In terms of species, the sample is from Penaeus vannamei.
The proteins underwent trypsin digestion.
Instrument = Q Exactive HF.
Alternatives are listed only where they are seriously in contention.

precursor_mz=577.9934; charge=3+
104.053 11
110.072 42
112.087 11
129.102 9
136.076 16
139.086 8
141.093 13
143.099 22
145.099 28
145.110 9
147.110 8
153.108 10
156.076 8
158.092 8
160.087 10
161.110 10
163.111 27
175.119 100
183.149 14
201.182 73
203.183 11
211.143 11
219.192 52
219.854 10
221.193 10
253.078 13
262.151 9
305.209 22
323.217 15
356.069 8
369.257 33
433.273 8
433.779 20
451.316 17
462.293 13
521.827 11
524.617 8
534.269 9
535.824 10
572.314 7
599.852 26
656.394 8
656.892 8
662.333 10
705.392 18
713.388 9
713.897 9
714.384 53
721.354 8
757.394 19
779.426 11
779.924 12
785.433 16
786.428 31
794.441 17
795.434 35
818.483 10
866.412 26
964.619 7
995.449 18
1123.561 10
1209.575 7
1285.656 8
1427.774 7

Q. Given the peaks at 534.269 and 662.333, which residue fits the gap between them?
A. Gap of 128.064 observed, consistent with residue mass 128.059 for glutamine (Q).

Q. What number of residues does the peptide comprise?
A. Peptide length = 9 residues.

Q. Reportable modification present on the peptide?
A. Yep: an iTRAQ 8-plex tag on the N-terminus and an iTRAQ 8-plex tag on K1.

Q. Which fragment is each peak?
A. Imm-M (104.05) | Imm-R-NH3 (112.09) | y1-NH3 (158.09) | y1 (175.12) | intact tag (305.21) | b1²⁺ (369.26) | b2²⁺ (433.78) | b3²⁺ (462.29) | y4 (534.27) | b4²⁺ (535.82) | precursor-NH3³⁺ (572.31) | b5²⁺ (599.85) | b6²⁺ (656.39) | b6²⁺+i (656.89) | y5 (662.33) | b8²⁺ (779.43) | b8²⁺+i (779.92) | y7 (866.41) | y8 (995.45)

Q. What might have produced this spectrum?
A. [iTRAQ8plex]-K[iTRAQ8plex]EGFQLMDR
Posterior probability: 0.90
Next best: [iTRAQ8plex]-K[iTRAQ8plex]EGFQIMDR (0.05)

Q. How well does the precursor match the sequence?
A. The expected m/z is 577.9939, making the error -0.9 ppm.

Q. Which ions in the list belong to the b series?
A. b1, b2, b3, b4, b5, b6 and b8.

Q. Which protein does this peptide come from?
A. Myosin regulatory light chain 2 (C7M84_013542, B7SNI3), residues 36 to 44; number of other genes with the same peptide: 3.

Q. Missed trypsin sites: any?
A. 1 left uncut: after K1.